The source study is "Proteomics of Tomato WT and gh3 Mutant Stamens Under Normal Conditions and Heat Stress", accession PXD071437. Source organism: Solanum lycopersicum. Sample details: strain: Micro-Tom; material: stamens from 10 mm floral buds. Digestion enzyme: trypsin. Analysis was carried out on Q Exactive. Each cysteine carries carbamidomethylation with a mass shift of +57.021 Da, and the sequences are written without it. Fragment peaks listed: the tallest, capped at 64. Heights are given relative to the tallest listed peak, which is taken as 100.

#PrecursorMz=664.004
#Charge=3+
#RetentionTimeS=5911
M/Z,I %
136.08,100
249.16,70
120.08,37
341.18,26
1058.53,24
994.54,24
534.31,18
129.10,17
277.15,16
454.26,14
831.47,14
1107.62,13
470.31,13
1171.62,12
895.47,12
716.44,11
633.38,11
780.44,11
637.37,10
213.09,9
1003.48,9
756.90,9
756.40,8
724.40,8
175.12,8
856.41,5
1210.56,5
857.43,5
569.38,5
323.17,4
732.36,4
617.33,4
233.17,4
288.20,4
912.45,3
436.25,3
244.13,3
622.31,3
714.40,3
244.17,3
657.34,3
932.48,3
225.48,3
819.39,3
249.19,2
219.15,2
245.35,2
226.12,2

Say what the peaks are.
{"136.08": "Y immonium", "249.16": "a2", "120.08": "F immonium", "341.18": "internal PDK", "1058.53": "y8", "994.54": "y8-CH4SO", "534.31": "y4", "277.15": "b2", "454.26": "internal PDKI", "831.47": "y7-CH4SO", "1107.62": "y9-CH4SO", "470.31": "y4-CH4SO", "1171.62": "y9", "895.47": "y7", "716.44": "y6-CH4SO", "633.38": "y5", "780.44": "y6", "213.09": "internal DP", "756.90": "y12^2 iso1", "756.40": "y12^2", "724.40": "y12-CH4SO^2", "175.12": "y1", "1210.56": "b10", "857.43": "y14^2", "569.38": "y5-CH4SO", "732.36": "internal PDKIYD", "288.20": "y2", "244.13": "internal DK", "932.48": "b8", "819.39": "b7"}

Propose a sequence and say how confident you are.
YLSDPDKIYDFVVM(ox)LR [very strong, 99%]